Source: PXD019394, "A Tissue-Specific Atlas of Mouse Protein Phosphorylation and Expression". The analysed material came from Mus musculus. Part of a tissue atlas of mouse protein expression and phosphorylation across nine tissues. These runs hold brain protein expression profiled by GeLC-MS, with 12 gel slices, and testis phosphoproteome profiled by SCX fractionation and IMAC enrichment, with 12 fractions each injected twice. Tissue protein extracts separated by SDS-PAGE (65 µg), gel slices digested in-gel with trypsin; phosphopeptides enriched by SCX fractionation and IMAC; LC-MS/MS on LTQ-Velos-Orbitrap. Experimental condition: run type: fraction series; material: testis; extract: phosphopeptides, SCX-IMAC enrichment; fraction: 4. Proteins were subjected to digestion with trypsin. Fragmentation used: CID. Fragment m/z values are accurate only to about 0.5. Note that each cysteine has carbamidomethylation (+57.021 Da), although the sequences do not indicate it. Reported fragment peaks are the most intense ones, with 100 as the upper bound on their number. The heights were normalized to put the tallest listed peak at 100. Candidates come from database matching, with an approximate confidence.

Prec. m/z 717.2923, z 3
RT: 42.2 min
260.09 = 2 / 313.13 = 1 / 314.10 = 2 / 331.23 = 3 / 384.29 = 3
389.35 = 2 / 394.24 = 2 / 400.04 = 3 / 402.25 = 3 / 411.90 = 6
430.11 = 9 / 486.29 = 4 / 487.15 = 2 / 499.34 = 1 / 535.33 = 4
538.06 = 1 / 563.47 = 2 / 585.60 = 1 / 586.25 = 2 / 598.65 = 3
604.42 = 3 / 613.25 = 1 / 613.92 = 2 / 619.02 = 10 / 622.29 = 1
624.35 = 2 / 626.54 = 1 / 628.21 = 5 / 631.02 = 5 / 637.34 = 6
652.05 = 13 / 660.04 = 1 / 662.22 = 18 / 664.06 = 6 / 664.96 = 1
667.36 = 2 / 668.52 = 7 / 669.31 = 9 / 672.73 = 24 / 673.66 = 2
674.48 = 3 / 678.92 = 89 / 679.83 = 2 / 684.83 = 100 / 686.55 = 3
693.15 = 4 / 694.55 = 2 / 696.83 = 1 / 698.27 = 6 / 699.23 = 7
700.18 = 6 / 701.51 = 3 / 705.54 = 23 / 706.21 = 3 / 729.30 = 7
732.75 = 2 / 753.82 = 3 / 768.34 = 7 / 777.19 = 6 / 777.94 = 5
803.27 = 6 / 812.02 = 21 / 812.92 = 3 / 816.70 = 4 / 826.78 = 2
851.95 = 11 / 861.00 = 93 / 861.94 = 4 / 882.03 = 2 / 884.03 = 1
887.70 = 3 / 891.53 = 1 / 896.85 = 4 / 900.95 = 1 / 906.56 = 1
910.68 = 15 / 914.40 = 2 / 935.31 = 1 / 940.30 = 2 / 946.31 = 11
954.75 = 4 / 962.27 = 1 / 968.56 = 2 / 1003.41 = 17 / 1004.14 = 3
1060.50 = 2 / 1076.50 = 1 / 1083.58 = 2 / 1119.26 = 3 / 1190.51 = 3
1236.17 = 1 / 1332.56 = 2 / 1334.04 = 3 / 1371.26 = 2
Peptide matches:
* GSDAVS[Phospho]ETSS[Phospho]VSHIEDLEK: 60%
* GSDAVS[Phospho]ETS[Phospho]SVSHIEDLEK: 15%
* GSDAVS[Phospho]ETSSVS[Phospho]HIEDLEK: 15%
* GSDAVSET[Phospho]SS[Phospho]VSHIEDLEK: 5%
Protein: Pyridoxal-dependent decarboxylase domain-containing protein 1 (Pdxdc1, Q99K01)
Residues: 713-731
Measured neutral mass: 2148.855 Da
Annotation for the first candidate: 260.09 [b3], 331.23 [b4], 430.11 [b5], 535.33 [y9^2], 619.02 [y10^2], 628.21 [b7-H3PO4], 662.22 [y11^2], 664.06 [y12-H3PO4^2], 669.31 [y17^3], 684.83 [parent-H3PO4^3], 812.02 [y14-H3PO4^2], 851.95 [y14-H2O^2], 861.00 [y14^2], 896.85 [y16-H3PO4^2], 910.68 [y15^2], 946.31 [y16^2], 1003.41 [y17^2]